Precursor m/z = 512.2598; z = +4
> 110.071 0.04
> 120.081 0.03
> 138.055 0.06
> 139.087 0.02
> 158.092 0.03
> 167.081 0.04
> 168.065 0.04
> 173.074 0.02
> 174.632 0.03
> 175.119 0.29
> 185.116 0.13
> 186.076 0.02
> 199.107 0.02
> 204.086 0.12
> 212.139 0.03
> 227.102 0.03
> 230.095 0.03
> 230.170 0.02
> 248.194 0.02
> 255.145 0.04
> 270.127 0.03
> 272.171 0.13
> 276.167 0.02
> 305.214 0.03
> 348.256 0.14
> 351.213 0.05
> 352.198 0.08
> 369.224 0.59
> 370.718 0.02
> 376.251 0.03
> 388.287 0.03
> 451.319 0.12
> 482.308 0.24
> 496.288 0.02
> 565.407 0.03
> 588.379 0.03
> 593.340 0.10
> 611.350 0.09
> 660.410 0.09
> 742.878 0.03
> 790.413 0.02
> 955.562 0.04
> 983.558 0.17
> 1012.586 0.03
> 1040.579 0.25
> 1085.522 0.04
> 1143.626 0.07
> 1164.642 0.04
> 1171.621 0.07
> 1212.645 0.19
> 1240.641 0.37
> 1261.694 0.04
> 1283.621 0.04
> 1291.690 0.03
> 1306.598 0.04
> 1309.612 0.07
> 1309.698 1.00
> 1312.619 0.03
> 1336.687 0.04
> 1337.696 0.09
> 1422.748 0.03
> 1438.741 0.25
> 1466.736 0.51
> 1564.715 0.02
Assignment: [TMTpro]-AQRPPEGMS[Phospho]PELPPR (0.99)
Mass error: +0.5 ppm; Intensity explained: 59%; Cleavages seen: 10 of 14; Observed mass: 2045.010 Da; Order not fixed by the main ion series: Q2-R3, P4-E6, S9-P10
Interpreted peaks:
> 110.071 0.04 (unassigned)
> 120.081 0.03 (unassigned)
> 138.055 0.06 (unassigned)
> 139.087 0.02 (unassigned)
> 158.092 0.03 (y1-NH3)
> 167.081 0.04 (unassigned)
> 168.065 0.04 (unassigned)
> 173.074 0.02 (unassigned)
> 174.632 0.03 (unassigned)
> 175.119 0.29 (y1)
> 185.116 0.13 (y3++)
> 186.076 0.02 (unassigned)
> 199.107 0.02 (int PE-CO)
> 204.086 0.12 (unassigned)
> 212.139 0.03 (unassigned)
> 227.102 0.03 (int PE)
> 230.095 0.03 (unassigned)
> 230.170 0.02 (unassigned)
> 248.194 0.02 (unassigned)
> 255.145 0.04 (y2-NH3)
> 270.127 0.03 (unassigned)
> 272.171 0.13 (y2)
> 276.167 0.02 (unassigned)
> 305.214 0.03 (cleaved tag)
> 348.256 0.14 (a1)
> 351.213 0.05 (y3-H2O)
> 352.198 0.08 (y3-NH3)
> 369.224 0.59 (y3)
> 370.718 0.02 (b4-NH3++)
> 376.251 0.03 (b1)
> 388.287 0.03 (unassigned)
> 451.319 0.12 (unassigned)
> 482.308 0.24 (y4)
> 496.288 0.02 (unassigned)
> 565.407 0.03 (unassigned)
> 588.379 0.03 (unassigned)
> 593.340 0.10 (y5-H2O)
> 611.350 0.09 (y5)
> 660.410 0.09 (b3)
> 742.878 0.03 (unassigned)
> 790.413 0.02 (b12-H3PO4++)
> 955.562 0.04 (a6)
> 983.558 0.17 (b6)
> 1012.586 0.03 (a7)
> 1040.579 0.25 (b7)
> 1085.522 0.04 (unassigned)
> 1143.626 0.07 (a8)
> 1164.642 0.04 (unassigned)
> 1171.621 0.07 (b8)
> 1212.645 0.19 (unassigned)
> 1240.641 0.37 (b9-H3PO4)
> 1261.694 0.04 (unassigned)
> 1283.621 0.04 (unassigned)
> 1291.690 0.03 (unassigned)
> 1306.598 0.04 (unassigned)
> 1309.612 0.07 (unassigned)
> 1309.698 1.00 (unassigned)
> 1312.619 0.03 (unassigned)
> 1336.687 0.04 (unassigned)
> 1337.696 0.09 (b10-H3PO4)
> 1422.748 0.03 (unassigned)
> 1438.741 0.25 (unassigned)
> 1466.736 0.51 (b11-H3PO4)
> 1564.715 0.02 (b11)

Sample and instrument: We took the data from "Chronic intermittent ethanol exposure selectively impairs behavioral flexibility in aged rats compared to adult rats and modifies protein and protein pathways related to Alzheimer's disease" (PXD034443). Derived from Rattus norvegicus. Sample conditions: material: hippocampus; time: aged (70 weeks old at start); extract: phosphopeptide enrichment; tmt mix: ethanol gavage and water gavage rats; fraction: 5. The protease used was trypsin. The instrument was Q Exactive HF.